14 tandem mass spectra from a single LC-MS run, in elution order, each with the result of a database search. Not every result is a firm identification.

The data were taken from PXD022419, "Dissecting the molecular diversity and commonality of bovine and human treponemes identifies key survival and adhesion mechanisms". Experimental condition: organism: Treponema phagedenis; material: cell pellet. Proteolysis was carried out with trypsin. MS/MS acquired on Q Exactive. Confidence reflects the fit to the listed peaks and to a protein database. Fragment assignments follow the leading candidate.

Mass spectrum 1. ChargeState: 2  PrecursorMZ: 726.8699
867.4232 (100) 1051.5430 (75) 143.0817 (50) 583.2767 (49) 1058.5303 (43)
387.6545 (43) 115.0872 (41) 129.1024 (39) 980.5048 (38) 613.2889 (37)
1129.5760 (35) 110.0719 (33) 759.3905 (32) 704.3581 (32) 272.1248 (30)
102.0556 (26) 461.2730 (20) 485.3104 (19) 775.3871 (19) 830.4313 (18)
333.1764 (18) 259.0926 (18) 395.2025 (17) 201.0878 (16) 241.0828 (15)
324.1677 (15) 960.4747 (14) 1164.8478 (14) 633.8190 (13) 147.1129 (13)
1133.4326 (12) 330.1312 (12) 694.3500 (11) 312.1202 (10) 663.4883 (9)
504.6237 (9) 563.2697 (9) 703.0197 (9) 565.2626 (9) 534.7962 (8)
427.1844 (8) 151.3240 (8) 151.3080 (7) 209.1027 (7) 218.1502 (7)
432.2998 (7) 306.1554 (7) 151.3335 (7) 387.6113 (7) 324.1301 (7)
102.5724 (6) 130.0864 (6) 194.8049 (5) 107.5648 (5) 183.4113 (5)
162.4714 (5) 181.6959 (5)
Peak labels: y(1) 147.11, y(2) 218.15, y(5) 563.27, y(7) 759.39, y(8) 830.43, y(10) 1058.53, y(11) 1129.58, y(12)^2 633.82, b(3) 324.17, b(4) 395.20, b(7) 694.35, y(1)-H2O 129.10, y(1)-NH3 130.09, b(3)-H2O 306.16, int. EEA-H2O 312.12, int. EEA 330.13, imm E 102.06, imm H 110.07
Rank 1: VSHAVEAPVSEEAK, probability 0.99
Monoisotopic mass: 1451.7256 Da

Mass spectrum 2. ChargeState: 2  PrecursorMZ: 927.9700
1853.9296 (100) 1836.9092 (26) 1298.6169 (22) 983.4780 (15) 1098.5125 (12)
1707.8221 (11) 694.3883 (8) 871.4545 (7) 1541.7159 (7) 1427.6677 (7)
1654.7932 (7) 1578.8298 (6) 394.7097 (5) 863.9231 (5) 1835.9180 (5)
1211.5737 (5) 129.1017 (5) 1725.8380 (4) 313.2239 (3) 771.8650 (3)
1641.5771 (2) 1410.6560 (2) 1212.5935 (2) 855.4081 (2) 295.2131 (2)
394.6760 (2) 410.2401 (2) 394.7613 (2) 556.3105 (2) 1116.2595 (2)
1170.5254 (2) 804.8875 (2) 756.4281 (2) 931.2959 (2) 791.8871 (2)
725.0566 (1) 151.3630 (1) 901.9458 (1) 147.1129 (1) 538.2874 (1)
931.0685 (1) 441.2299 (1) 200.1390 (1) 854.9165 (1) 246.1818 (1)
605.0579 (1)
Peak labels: y(1) 147.11, y(2) 246.18, y(4) 538.29, y(5) 694.39, y(8) 983.48, y(9) 1098.51, y(11) 1298.62, y(12) 1427.67, y(13) 1541.72, y(14) 1654.79, y(15) 1725.84, b(2) 200.14, b(3) 313.22, b(5) 556.31, b(7) 756.43, b(8) 871.45, b(14)^2 804.89, b(15) 1707.82, y(1)-H2O 129.10, y(12)-NH3 1410.66, y(15)-NH3^2 854.92, b(3)-H2O 295.21, b(4)-NH3 410.24, precursor 1853.93
Rank 1: KALNESLDSSDREYVK picked at isotope +1, probability 0.99
Monoisotopic mass: 1852.9167 Da

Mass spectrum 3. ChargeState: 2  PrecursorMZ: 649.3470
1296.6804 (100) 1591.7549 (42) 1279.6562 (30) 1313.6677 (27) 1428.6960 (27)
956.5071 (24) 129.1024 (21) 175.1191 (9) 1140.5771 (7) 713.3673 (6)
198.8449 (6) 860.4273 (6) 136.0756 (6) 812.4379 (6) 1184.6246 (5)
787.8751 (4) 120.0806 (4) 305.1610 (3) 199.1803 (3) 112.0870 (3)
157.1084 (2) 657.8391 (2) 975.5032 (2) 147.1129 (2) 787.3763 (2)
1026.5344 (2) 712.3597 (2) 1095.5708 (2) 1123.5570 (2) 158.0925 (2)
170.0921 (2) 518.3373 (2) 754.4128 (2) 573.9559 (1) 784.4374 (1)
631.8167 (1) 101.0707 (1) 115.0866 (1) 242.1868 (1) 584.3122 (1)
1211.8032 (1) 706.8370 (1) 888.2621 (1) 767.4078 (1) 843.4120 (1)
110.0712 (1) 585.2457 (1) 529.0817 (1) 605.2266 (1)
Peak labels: y(1) 175.12, y(4) 584.31, y(8) 1026.53, y(9) 1140.58, b(6) 713.37, b(7) 812.44, b(8) 975.50, y(1)-H2O 157.11, y(1)-NH3 158.09, y(2)-NH3 305.16, y(9)-NH3 1123.56, a(7) 784.44, precursor 1296.68, imm Q 101.07, imm R-NH3 112.09, imm F 120.08, imm Y 136.08
Rank 1: RNTNVQVYFR picked at isotope +1, probability 0.90
Monoisotopic mass: 1295.6735 Da

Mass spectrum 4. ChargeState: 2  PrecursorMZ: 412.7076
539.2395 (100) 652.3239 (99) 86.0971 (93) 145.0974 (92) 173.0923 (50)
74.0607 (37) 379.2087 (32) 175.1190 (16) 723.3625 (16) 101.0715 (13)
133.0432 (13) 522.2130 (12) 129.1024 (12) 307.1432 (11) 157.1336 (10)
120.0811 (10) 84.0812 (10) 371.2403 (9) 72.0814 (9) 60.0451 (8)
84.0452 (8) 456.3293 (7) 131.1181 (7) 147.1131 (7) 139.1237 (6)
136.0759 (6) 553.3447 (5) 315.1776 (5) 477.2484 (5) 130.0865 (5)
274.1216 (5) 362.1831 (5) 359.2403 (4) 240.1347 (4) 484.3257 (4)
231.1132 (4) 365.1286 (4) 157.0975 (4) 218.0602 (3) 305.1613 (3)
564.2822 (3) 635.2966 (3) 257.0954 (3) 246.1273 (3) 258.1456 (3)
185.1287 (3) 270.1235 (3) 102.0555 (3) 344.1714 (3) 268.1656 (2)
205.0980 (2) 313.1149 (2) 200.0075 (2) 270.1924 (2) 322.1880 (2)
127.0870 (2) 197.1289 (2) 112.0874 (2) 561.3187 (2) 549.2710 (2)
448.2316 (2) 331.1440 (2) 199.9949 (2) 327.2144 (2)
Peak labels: y(1) 175.12, y(2) 322.19, y(3) 379.21, y(4) 539.24, y(4)^2 270.12, y(5) 652.32, y(6) 723.36, y(6)^2 362.18, b(2) 173.09, y(2)-NH3 305.16, y(4)-NH3 522.21, y(5)-NH3 635.30, b(3)-H2O 268.17, a(1) 74.06, a(2) 145.10, int. AL-CO 157.13, int. AL 185.13, int. GF 205.10, int. C[Carbamidomethyl]G 218.06, int. LC[Carbamidomethyl]-CO 246.13, int. LC[Carbamidomethyl] 274.12, int. LC[Carbamidomethyl]G 331.14, int. C[Carbamidomethyl]GF 365.13, imm L/I 86.10, imm R-NH3 112.09, imm F 120.08, imm C(cam) 133.04
Rank 1: TALC[Carbamidomethyl]GFR, probability 0.99
Monoisotopic mass: 823.4011 Da

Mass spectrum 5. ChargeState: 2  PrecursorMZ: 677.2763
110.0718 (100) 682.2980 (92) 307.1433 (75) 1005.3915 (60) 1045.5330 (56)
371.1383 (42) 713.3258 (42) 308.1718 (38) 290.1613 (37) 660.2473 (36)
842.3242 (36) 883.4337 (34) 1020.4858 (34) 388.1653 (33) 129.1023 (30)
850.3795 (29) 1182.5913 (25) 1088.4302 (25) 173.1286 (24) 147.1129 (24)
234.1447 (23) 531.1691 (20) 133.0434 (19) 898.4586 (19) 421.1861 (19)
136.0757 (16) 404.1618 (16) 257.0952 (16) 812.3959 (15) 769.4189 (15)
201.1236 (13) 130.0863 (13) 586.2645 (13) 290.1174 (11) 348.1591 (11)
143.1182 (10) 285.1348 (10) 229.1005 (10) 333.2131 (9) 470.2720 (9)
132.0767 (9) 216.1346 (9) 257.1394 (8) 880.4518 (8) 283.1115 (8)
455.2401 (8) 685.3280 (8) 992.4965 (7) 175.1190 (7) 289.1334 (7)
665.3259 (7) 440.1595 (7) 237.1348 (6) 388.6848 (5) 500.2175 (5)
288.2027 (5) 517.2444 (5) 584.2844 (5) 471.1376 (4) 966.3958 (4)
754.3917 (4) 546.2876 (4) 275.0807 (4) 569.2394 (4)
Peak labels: y(1) 175.12, y(5) 682.30, y(6) 842.32, y(7) 1005.39, b(2) 201.12, b(3) 348.16, y(8)-CH4SO 1088.43, a(2) 173.13, imm C(cam) 133.04, imm Y 136.08
Rank 1: SIM[Oxidation]YC[Carbamidomethyl]PYC[Carbamidomethyl]SR picked at isotope +1, probability 0.99
Monoisotopic mass: 1351.5359 Da

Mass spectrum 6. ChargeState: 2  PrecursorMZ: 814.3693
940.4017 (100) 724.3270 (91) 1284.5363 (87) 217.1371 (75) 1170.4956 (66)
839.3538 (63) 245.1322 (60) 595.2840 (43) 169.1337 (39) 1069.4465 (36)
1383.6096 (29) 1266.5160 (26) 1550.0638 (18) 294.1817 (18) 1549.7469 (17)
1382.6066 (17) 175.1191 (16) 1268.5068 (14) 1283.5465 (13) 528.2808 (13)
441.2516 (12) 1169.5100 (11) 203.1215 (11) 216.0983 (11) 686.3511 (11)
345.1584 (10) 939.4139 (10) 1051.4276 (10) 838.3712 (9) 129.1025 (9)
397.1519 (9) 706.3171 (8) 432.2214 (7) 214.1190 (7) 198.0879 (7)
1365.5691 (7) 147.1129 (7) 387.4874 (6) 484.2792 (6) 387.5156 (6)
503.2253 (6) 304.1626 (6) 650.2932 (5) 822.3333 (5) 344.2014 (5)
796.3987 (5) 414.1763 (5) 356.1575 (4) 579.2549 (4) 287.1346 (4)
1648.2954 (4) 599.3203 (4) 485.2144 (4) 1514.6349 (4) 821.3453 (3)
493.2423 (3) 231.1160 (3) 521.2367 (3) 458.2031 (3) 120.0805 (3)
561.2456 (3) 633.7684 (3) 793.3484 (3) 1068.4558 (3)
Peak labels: y(1) 175.12, y(2) 304.16, y(3) 432.22, y(4) 595.28, y(5) 724.33, y(6) 839.35, y(7) 940.40, y(8) 1069.45, y(9) 1170.50, y(10) 1284.54, y(11) 1383.61, y(12) 1514.63, b(2) 245.13, b(3) 344.20, y(2)-NH3 287.13, y(5)-H2O 706.32, y(6)-H2O 821.35, y(6)-NH3 822.33, y(8)-H2O 1051.43, y(10)-H2O 1266.52, y(10)-H2O^2 633.77, a(2) 217.14, int. NT-H2O 198.09, int. MV-CO 203.12, int. VN 214.12, int. NT 216.10, int. MV 231.12, int. MVN 345.16
Rank 1: IMVNTETN[Deamidated]EYQER, probability 0.99
Monoisotopic mass: 1626.7196 Da

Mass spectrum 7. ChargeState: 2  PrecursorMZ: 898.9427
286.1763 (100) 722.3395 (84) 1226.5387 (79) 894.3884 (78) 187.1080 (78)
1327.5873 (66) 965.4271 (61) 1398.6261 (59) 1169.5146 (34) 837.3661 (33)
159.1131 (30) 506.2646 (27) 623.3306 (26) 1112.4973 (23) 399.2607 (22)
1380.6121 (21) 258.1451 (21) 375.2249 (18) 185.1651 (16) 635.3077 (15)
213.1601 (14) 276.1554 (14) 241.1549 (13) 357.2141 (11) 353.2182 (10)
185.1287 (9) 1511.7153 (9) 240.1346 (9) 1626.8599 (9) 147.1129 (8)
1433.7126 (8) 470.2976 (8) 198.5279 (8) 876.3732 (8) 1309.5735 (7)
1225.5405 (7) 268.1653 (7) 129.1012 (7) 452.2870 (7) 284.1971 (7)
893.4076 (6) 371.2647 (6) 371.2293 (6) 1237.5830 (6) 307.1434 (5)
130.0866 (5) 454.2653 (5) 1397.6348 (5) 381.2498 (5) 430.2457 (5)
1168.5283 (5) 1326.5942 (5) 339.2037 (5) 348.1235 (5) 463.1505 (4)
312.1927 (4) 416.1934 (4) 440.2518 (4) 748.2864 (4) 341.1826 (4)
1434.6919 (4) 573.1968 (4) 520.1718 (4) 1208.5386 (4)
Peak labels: y(1) 147.11, y(2) 276.16, y(3) 375.22, y(4) 506.26, y(5) 635.31, y(6) 722.34, y(7) 837.37, y(8) 894.39, y(9) 965.43, y(10) 1112.50, y(11) 1169.51, y(12) 1226.54, y(13) 1327.59, y(14) 1398.63, y(15) 1511.72, b(2) 187.11, b(3) 286.18, b(4) 399.26, b(5) 470.30, y(1)-H2O 129.10, y(1)-NH3 130.09, y(2)-H2O 258.15, y(3)-H2O 357.21, y(8)-H2O 876.37, y(13)-H2O 1309.57, y(14)-H2O 1380.61, b(3)-H2O 268.17, b(4)-H2O 381.25, b(5)-H2O 452.29, a(2) 159.11, a(4) 371.26, int. IA 185.13, int. VI-CO 185.17, int. VI 213.16, int. VIA 284.20, int. SEM 348.12, int. N[Deamidated]SEM 463.15
Rank 1: SVVIATGGFAGN[Deamidated]SEMVEK, probability 0.99
Monoisotopic mass: 1795.8662 Da

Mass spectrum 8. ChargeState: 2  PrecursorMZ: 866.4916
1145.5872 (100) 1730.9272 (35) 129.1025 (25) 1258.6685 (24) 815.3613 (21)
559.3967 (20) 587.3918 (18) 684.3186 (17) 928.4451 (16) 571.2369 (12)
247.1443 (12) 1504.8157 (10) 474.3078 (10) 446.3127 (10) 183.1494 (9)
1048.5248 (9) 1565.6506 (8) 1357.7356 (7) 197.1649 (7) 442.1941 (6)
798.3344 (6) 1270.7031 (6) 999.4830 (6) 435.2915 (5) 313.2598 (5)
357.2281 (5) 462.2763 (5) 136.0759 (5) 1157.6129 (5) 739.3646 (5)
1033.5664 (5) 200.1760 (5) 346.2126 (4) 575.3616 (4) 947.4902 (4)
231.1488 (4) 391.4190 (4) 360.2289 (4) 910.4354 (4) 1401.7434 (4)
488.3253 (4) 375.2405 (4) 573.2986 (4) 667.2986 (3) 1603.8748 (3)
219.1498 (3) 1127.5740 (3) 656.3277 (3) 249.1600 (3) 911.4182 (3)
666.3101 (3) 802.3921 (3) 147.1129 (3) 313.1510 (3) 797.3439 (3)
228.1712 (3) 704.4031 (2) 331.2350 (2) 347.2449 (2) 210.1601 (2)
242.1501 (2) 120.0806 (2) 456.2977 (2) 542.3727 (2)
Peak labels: y(1) 147.11, y(9) 1145.59, y(9)^2 573.30, y(10) 1258.67, y(11) 1357.74, y(12) 1504.82, y(13) 1603.87, b(2) 228.17, b(3) 375.24, b(4) 474.31, b(5) 587.39, y(1)-H2O 129.10, y(8)-H2O 999.48, y(9)-H2O 1127.57, b(2)-H2O 210.16, b(3)-H2O 357.23, b(4)-H2O 456.30, a(2) 200.18, a(3) 347.24, a(4) 446.31, a(5) 559.40, int. VFV 346.21, int. FVL 360.23, int. FVLK 488.33, imm F 120.08
Rank 1: KVFVLKPEEFDPRK, probability 0.40

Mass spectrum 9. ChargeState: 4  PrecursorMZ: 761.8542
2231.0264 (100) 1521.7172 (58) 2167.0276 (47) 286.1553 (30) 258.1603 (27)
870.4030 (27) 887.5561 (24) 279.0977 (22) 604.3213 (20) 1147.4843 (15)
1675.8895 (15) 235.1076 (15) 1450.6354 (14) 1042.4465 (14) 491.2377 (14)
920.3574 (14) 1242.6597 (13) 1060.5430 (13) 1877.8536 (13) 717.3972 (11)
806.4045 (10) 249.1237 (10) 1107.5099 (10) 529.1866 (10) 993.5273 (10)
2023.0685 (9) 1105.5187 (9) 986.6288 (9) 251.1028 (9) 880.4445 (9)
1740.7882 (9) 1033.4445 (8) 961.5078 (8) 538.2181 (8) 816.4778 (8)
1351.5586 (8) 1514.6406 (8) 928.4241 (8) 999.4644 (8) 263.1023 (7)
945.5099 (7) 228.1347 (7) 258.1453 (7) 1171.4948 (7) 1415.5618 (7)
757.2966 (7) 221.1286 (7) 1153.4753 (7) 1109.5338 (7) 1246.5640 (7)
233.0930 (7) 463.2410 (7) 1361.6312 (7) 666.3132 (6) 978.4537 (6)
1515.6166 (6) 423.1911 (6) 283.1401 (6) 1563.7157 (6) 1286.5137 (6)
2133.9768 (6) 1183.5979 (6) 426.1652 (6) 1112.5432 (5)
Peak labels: y(3) 423.19, y(4) 538.22, y(5) 666.31, y(7) 870.40, y(9) 1042.45, y(10) 1171.49, y(11) 1286.51, y(12) 1415.56, y(13) 1514.64, y(15) 1740.79, y(16) 1877.85, y(19) 2133.98, y(20) 2231.03, b(2) 286.16, y(2)-H2O 258.15, y(7)-CH4SO 806.40, y(9)-CH4SO 978.45, y(10)-H2O 1153.48, y(12)-CH4SO 1351.56, y(13)-CH4SO 1450.64, y(14)-CH4SO 1563.72, y(20)-CH4SO 2167.03, y(20)-NH3^2 1107.51, a(2) 258.16, int. PAN 283.14, int. YDF 426.17, int. PANAH 491.24, int. PANAHL 604.32
Rank 1: VWYDFTPANAHLIVEDEGDGFKDM[Oxidation]EK picked at isotope +2, probability 0.99
Monoisotopic mass: 3041.3753 Da

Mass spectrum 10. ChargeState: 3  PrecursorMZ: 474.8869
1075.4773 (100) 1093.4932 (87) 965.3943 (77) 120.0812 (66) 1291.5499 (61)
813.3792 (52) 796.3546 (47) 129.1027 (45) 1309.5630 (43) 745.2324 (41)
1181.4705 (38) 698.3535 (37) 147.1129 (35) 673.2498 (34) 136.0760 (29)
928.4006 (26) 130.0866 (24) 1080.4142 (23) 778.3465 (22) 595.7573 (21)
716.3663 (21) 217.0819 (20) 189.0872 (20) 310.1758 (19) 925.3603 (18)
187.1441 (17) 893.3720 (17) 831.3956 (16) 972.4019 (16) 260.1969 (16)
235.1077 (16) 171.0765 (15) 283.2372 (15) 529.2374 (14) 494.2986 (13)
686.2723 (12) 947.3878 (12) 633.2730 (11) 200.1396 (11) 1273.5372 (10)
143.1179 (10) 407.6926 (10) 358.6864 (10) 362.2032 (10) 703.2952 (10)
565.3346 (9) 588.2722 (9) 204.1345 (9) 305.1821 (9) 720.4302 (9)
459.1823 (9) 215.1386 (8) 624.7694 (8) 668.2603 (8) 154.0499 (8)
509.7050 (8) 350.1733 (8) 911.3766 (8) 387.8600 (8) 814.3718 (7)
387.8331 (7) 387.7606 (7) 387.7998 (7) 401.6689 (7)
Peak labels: y(1) 147.11, y(2) 310.18, y(4) 494.30, y(5) 565.33, y(7) 831.40, y(9) 1093.49, y(11) 1309.56, b(2) 215.14, b(6) 745.23, y(1)-H2O 129.10, y(1)-NH3 130.09, y(7)-H2O 813.38, y(7)-NH3 814.37, y(7)-NH3^2 407.69, y(8)-H2O 928.40, y(9)-H2O 1075.48, y(10)-H2O^2 595.76, y(11)-H2O 1291.55, a(2) 187.14, int. TD-CO 189.09, int. TD 217.08, imm F 120.08, imm Y 136.08
Rank 1: ITDFDDLAAIYK with a calcium ion in place of two protons (+37.947 Da); the site is not settled, probability 0.90

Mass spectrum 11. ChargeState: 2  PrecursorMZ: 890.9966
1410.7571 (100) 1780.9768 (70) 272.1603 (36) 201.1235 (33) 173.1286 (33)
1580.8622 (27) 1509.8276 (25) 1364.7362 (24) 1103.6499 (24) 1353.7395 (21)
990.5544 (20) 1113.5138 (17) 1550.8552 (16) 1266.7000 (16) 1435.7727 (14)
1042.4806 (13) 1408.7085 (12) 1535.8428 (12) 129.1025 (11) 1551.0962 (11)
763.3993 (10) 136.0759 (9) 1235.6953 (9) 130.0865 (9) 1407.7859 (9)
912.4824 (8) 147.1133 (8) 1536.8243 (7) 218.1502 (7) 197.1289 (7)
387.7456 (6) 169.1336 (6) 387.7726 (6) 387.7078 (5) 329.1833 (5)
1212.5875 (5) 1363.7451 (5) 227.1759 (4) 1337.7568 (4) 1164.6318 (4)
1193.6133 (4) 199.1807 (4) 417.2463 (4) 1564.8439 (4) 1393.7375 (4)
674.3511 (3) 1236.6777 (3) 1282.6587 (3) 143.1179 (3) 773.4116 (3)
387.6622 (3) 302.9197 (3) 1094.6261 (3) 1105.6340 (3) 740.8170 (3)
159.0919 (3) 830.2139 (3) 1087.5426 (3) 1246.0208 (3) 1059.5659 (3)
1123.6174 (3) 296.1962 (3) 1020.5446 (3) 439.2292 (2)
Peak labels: no assignments
Rank 1: not identified

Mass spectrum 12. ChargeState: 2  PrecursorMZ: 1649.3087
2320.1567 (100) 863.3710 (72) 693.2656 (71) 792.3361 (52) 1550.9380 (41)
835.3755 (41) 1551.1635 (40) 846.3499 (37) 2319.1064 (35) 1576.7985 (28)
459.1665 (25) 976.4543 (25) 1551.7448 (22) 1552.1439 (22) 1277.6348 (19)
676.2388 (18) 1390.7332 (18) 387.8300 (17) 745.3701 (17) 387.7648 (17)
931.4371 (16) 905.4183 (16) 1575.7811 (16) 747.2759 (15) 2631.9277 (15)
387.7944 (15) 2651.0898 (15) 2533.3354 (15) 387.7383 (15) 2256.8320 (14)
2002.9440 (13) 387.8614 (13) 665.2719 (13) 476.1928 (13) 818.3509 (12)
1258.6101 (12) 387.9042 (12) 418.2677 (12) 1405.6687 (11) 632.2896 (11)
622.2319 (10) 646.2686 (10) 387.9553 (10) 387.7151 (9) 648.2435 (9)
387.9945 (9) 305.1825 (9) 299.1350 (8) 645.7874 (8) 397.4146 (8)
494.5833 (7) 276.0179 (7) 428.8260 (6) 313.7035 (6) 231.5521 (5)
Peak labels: y(3) 305.18, y(4) 418.27, y(15) 1575.78, y(21) 2320.16, b(6) 693.27, b(8) 863.37, b(9) 976.45, y(12)-H2O 1258.61, b(6)-NH3 676.24, b(7)-NH3 747.28, b(8)-NH3 846.35, b(18)-NH3 2002.94, a(6) 665.27, a(8) 835.38, int. PSN 299.14, int. PSNC[Carbamidomethyl] 459.17, int. PSNC[Carbamidomethyl]Y 622.23, int. PNC[Carbamidomethyl]FL 632.29, int. PNC[Carbamidomethyl]FLL 745.37
Rank 1: APSNC[Carbamidomethyl]YAVIPNC[Carbamidomethyl]FLLGEINVSDTENVIASK picked at isotope +2, probability 0.60

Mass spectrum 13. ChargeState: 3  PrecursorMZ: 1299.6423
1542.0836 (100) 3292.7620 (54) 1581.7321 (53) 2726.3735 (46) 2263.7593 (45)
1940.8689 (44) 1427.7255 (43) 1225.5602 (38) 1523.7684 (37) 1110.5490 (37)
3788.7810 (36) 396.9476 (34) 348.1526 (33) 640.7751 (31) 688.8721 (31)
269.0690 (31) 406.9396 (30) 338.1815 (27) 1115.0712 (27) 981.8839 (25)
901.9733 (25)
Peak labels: y(2) 338.18, y(9) 1110.55, y(10) 1225.56, y(13) 1581.73, y(17) 1940.87, int. AEF 348.15
Rank 1: IAEFTSEKDIVYFAELVGNSTENIDEDNSTILYR picked at isotope +1, probability 0.60

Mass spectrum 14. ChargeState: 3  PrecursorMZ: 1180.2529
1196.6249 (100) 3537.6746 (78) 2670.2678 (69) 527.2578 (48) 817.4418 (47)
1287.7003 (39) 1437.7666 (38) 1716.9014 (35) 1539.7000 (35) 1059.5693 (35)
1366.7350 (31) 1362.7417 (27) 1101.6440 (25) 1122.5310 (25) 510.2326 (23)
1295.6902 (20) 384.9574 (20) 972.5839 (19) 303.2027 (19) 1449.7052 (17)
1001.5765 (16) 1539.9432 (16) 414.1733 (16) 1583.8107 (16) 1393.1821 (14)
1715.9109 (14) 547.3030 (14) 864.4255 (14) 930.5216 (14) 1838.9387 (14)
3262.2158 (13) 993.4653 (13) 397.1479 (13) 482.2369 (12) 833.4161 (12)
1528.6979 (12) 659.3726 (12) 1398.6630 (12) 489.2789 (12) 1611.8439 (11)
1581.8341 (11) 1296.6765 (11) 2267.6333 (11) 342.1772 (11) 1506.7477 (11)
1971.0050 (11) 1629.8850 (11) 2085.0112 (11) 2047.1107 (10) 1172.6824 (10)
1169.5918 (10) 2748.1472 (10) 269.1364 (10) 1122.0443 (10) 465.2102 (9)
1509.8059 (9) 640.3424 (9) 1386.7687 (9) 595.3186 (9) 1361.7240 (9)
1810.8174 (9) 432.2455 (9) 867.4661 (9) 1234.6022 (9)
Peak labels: y(3) 303.20, y(4) 432.25, y(6) 659.37, y(8) 817.44, y(9) 930.52, y(10) 1059.57, y(11) 1196.62, y(12) 1295.69, y(13) 1366.74, y(14) 1437.77, y(19) 1971.01, y(20) 2085.01, y(22)^2 1122.04, y(28)^2 1449.71, b(4) 414.17, b(5) 527.26, b(6) 640.34, b(8) 867.47, y(23)-H2O^2 1169.59, y(24)-NH3^2 1234.60, b(4)-NH3 397.15, b(5)-NH3 510.23, int. NNL 342.18
Rank 1: NANNLLNLGEELASNMTETAAAVHQ[Deamidated]ISANIEGVK picked at isotope +1, probability 0.90
Monoisotopic mass: 3536.7417 Da